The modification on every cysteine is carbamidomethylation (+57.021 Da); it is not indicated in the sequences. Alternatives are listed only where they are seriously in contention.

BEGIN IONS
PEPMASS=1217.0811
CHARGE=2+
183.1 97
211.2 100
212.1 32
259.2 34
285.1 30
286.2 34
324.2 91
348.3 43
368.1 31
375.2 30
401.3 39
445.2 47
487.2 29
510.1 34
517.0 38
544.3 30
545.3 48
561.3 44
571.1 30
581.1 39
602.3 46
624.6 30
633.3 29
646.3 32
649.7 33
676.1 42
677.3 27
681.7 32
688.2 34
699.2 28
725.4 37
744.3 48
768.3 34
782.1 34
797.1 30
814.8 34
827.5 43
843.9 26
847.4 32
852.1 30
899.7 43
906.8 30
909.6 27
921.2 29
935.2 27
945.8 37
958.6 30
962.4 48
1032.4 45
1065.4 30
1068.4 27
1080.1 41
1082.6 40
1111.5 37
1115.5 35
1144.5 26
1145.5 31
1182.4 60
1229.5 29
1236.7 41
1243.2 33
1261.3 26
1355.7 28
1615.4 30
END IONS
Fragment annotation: a2+ (183.1) | b2+ (211.2) | b3+ (324.2) | y3+ (375.2) | b4+ (487.2) | y4+ (561.3) | y12++ (688.2) | b7-H2O+ (725.4) | y7+ (847.4) | y9+ (1032.4) | y10+ (1145.5)
Peptide call: PIIYAANVSEDDLANGNDWVEK
Estimated probability: 90%
Molecular formula: C107H161N27O38
Calculated monoisotopic mass: 2432.1496 Da
Mass error: -0.8 ppm
Bond coverage: 9 of 21
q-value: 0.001
Species: Trichodesmium erythraeum
Precursor neutral mass: 2432.148 Da

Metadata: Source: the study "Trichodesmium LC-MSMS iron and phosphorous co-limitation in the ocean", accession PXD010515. The biological source of the sample is Trichodesmium erythraeum IMS101. Sample details: strain: IMS101. Protein digestion was performed with trypsin. MS used: Orbitrap Fusion. MS2 resolution: low (0.5 m/z tolerance).